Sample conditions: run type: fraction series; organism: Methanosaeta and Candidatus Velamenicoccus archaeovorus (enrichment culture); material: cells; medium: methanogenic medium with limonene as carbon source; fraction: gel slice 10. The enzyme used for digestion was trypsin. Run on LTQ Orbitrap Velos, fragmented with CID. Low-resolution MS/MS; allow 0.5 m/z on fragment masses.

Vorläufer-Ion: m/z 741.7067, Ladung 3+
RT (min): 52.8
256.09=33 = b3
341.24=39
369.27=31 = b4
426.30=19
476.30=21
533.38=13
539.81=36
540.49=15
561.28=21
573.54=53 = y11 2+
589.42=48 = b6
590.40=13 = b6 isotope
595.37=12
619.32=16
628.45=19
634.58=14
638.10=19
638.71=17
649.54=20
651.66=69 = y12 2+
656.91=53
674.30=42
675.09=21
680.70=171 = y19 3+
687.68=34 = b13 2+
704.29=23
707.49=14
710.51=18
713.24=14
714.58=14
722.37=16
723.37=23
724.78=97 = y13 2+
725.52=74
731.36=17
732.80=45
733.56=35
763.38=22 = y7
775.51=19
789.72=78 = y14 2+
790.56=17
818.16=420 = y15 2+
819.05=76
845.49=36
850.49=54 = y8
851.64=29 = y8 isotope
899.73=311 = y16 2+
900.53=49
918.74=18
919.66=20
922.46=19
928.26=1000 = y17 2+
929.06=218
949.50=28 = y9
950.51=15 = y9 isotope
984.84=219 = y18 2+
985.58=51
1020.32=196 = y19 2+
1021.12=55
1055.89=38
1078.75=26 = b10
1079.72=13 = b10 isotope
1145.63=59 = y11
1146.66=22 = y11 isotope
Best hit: LAAIGYGEFRPVVSN(+0.98)DTAEGR
Confidence in the match: 80%
Next best: nothing close
Neutral mass: 2222.098 Da